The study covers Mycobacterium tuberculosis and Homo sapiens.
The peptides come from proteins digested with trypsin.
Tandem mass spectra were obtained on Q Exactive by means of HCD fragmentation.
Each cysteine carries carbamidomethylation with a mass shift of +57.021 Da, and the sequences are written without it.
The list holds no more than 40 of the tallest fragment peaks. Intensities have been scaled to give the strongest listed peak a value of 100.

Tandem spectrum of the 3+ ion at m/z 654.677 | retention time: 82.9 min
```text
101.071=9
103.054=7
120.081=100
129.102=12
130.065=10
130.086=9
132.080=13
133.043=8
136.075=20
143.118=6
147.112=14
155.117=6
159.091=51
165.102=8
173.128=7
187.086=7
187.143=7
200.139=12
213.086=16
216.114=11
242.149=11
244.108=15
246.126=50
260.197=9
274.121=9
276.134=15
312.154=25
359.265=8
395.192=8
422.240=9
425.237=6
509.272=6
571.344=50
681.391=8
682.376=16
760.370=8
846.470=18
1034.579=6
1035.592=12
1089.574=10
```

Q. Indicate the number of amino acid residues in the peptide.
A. 17 residues in total.

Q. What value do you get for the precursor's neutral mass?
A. It comes to 1961.009 Da, via (m/z − 1.00728) × 3.

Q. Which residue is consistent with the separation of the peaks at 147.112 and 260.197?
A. gap=113.085; residue=leucine or isoleucine (L/I); residue mass=113.084

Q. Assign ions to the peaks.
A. 147.112 is y1 +K, 260.197 is y2 +L, 359.265 is y3 +V, 571.344 is y5 +PD, 846.470 is y7 +FQ, 1089.574 is y9 +GW, 242.149 is b2 +IQ, 760.370 is b7, 129.102 is y1-H2O, 130.086 is y1-NH3, 681.391 is y6-H2O, 682.376 is y6-NH3, 213.086 is int PD, 216.114 is int GW-CO, 244.108 is int GW, 276.134 is int FQ, 312.154 is int PDV, 425.237 is int PDVL, 101.071 is imm. Q, 120.081 is imm. F, 159.091 is imm. W

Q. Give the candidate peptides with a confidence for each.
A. IQLM(ox)NSGIGWFQPDVLK
Confidence: 99%

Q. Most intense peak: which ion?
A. For m/z 120.081, the assignment is imm. F: the immonium ion of phenylalanine.

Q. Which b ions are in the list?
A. b2 and b7.